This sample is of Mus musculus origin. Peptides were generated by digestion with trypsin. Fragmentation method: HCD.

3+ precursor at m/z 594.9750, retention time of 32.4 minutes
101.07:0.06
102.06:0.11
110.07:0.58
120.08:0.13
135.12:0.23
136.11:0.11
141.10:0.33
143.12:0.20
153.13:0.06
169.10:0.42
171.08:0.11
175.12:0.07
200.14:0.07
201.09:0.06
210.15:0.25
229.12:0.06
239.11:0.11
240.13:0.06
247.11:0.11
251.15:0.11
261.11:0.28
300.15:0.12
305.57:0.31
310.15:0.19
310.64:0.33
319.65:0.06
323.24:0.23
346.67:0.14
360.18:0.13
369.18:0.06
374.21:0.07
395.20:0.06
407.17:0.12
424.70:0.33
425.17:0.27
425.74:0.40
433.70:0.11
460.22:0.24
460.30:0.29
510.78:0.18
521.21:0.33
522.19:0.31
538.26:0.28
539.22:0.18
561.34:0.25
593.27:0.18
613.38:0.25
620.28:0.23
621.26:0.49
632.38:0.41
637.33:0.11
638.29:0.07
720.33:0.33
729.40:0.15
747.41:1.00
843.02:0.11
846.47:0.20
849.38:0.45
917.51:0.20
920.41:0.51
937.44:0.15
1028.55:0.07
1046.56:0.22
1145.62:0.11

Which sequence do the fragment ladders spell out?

The precursor at m/z 594.9750, charge 3+, has a neutral mass of 1781.903 Da.

y ladder from the C-terminus, baseline water + proton = 19.018:
y1 153.13: +134.11 = K(+6.02)
y2 210.15: +57.02 = G
y3 323.24: +113.09 = L/I
y4 460.30: +137.06 = H
y5 561.34: +101.04 = T
y6 632.38: +71.04 = A
y7 747.41: +115.03 = D
y8 846.47: +99.06 = V
y9 917.51: +71.04 = A
y10 1046.56: +129.05 = E
y11 1145.62: +99.06 = V
Step from the last y ion to MH+: 637.29 = a gap (residues unknown)

b ions: N-terminus first, starting mass one proton (1.007):
b 539.22: +538.21 = a gap (residues unknown)
b 638.29: +99.07 = V
b 937.44: +299.15 = a gap consistent with L/I + W

These steps get as far as <gap 538.21>VVEAVDATHLGK(+6), leaving the gaps open. I and L are not distinguished.

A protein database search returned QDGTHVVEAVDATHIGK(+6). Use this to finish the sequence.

QDGTH weighs 538.214, for the gap of 538.21.
Its calculated mass is 1781.900 Da, and the precursor gives 1781.903.

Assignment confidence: 0.99
Interpreted peaks: 101.07: a1, 102.06: immonium E, 110.07: immonium H, 135.12: y1-H2O, 136.11: y1-NH3, 153.13: y1, 201.09: int. EA, 210.15: y2, 229.12: int. VE, 239.11: int. TH, 251.15: int. HI, 261.11: b5-H2O(2+), 300.15: int. VEA, 310.15: int. ATH, 310.64: b6-H2O(2+), 319.65: b6(2+), 323.24: y3, 360.18: b7-H2O(2+), 374.21: y7(2+), 395.20: int. GTHV, 424.70: b8-H2O(2+), 425.17: int. DATH, 433.70: b8(2+), 460.22: b9-H2O(2+), 460.30: y4, 521.21: b5-H2O, 522.19: b5-NH3, 539.22: b5, 561.34: y5, 620.28: b6-H2O, 621.26: b6-NH3, 632.38: y6, 638.29: b6, 720.33: b7-NH3, 729.40: y7-H2O, 747.41: y7, 846.47: y8, 849.38: b8-NH3, 917.51: y9, 920.41: b9-NH3, 937.44: b9, 1028.55: y10-H2O, 1046.56: y10, 1145.62: y11